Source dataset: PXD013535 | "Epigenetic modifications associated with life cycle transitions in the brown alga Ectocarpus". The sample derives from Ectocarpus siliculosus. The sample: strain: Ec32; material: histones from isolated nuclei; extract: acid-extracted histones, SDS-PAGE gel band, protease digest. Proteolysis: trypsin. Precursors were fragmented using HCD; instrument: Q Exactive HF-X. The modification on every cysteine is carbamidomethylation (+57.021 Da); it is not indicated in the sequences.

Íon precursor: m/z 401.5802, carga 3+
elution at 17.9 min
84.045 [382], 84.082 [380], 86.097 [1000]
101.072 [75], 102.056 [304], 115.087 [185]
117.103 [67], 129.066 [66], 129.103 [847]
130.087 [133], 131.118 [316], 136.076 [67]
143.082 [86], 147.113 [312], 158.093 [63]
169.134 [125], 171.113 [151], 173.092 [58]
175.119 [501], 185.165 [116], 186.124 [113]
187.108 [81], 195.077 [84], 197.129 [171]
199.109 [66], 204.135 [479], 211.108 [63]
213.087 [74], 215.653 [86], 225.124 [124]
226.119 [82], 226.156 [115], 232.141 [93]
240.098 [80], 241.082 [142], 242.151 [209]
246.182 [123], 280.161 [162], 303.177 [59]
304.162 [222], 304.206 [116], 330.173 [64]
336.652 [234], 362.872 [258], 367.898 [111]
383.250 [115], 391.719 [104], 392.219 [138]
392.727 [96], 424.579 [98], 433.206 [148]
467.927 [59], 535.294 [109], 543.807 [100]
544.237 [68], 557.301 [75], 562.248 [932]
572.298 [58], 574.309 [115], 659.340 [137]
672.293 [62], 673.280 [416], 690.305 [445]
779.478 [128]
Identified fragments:
147.113	y1
779.478	y8
367.898	y11+++
199.109	b2
129.103	y1-H2O
130.087	y1-NH3
171.113	a2
84.082	imm(K-NH3)
Candidate: TPPKPAPKPAAK (0.90)
Modified residues: none
Chemical formula: C56H95N15O14
Precursor error: +0.4 ppm
Matched intensity: 18%
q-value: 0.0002
Precursor neutral mass: 1201.719 Da